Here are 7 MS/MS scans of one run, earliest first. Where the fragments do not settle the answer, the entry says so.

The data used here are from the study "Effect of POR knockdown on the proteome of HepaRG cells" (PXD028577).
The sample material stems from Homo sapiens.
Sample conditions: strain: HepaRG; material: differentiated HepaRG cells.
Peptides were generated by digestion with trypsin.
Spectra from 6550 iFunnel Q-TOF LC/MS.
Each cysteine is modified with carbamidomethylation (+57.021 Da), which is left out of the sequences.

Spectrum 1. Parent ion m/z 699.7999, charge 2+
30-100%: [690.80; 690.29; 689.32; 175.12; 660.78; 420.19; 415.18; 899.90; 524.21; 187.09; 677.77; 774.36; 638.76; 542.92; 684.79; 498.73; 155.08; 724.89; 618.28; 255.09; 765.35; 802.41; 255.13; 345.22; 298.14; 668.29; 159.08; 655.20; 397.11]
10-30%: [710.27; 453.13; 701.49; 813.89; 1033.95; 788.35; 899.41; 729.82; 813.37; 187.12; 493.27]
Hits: no confident match
Measured neutral mass: 1397.585 Da

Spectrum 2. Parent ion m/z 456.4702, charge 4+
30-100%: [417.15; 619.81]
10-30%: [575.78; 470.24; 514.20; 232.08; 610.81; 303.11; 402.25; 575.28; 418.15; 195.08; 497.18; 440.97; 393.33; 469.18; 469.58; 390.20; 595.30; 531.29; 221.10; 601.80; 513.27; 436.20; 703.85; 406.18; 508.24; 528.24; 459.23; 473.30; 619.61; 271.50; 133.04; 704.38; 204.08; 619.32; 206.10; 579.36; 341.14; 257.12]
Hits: not identified
Measured neutral mass: 1821.852 Da

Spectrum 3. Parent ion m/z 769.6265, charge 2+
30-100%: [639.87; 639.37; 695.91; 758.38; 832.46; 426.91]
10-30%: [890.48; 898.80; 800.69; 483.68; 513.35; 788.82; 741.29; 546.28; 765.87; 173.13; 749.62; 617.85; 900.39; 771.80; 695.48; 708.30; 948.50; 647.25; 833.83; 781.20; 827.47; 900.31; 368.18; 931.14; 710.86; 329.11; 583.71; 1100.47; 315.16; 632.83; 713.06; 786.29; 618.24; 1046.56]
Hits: unknown
Measured neutral mass: 1537.238 Da

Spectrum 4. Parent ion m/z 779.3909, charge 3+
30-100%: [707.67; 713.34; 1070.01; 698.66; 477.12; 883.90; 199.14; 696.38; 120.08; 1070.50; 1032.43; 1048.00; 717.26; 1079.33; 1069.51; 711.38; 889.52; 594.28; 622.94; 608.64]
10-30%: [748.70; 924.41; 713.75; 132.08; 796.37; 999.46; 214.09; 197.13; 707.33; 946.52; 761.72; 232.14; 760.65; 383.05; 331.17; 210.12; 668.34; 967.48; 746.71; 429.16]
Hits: no confident match
Measured neutral mass: 2335.151 Da

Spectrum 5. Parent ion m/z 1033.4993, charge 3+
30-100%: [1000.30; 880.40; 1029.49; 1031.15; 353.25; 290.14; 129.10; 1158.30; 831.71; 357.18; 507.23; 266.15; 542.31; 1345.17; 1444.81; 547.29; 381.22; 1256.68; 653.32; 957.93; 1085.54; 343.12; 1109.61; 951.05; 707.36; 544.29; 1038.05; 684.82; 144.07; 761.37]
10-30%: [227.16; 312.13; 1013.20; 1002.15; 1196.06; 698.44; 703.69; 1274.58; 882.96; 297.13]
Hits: no reliable match
Measured neutral mass: 3097.476 Da

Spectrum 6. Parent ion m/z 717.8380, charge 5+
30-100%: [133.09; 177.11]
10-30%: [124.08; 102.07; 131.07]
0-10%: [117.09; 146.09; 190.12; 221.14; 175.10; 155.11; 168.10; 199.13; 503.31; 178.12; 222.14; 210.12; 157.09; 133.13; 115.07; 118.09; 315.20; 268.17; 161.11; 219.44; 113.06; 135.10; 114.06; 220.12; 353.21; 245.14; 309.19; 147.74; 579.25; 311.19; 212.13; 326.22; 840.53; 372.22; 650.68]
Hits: no confident match
Measured neutral mass: 3584.154 Da

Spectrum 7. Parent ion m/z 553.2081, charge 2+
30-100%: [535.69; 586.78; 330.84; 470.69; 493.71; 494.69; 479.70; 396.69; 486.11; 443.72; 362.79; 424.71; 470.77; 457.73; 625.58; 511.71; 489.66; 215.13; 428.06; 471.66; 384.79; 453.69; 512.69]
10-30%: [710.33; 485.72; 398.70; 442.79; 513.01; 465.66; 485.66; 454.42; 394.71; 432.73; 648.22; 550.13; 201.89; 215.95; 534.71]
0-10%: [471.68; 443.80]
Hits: unknown
Measured neutral mass: 1104.402 Da